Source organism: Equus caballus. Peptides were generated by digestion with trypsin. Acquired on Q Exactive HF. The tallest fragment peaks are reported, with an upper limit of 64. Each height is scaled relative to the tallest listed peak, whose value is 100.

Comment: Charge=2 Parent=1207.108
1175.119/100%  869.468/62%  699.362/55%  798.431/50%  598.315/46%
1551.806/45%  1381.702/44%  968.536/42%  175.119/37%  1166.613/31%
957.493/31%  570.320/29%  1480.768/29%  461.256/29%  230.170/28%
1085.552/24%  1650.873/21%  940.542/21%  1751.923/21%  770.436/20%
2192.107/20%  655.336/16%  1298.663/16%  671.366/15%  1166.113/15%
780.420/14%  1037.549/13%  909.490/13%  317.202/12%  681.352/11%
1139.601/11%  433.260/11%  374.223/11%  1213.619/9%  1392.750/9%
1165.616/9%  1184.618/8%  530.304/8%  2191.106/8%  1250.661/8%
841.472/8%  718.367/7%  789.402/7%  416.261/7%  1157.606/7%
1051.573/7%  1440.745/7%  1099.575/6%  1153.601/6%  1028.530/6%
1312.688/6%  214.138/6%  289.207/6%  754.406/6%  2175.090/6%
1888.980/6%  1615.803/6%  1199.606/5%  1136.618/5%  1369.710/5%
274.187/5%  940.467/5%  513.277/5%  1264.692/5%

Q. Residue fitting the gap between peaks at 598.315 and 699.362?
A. Here the gap is 101.047, a match for threonine (T) with its residue mass of 101.048.

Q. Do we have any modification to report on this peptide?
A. Yes, this peptide carries a TMT 6/10/11-plex tag on the N-terminus and oxidation on M9.

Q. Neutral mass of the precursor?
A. Take the m/z, subtract 1.00728, multiply what remains by 2, and you get 2412.201 Da.

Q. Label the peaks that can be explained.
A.
175.119 → y1+
274.187 → y2+
416.261 → y4+
530.304 → y5+
718.367 → y7+
789.402 → y8+
957.493 → y10+
1028.530 → y11+
1085.552 → y12+
1184.618 → y13+
1298.663 → y14+
1615.803 → y17+
317.202 → b1+
374.223 → b2+
461.256 → b3+
598.315 → b4+
699.362 → b5+
798.431 → b6+
869.468 → b7+
968.536 → b8+
513.277 → y5-NH3+
940.467 → y10-NH3+
1381.702 → y15-CH4SO+
1480.768 → y16-CH4SO+
1551.806 → y17-CH4SO+
1650.873 → y18-CH4SO+
1751.923 → y19-CH4SO+
1888.980 → y20-CH4SO+
681.352 → b5-H2O+
780.420 → b6-H2O+
1051.573 → b9-CH4SO+
1165.616 → b10-CH4SO+
1264.692 → b11-CH4SO+
1392.750 → b13-CH4SO+
2175.090 → b22-CH4SO+
289.207 → a1+
433.260 → a3+
570.320 → a4+
671.366 → a5+
770.436 → a6+
841.472 → a7+
940.542 → a8+
1175.119 → precursor-CH4SO++
230.170 → whole tag

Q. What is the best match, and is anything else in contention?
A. (tmt)-SGSHTVAVM(ox)NVGAPAAGMNAAVR
Confidence: 99%

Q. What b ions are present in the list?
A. b1, b2, b3, b4, b5, b6, b7 and b8.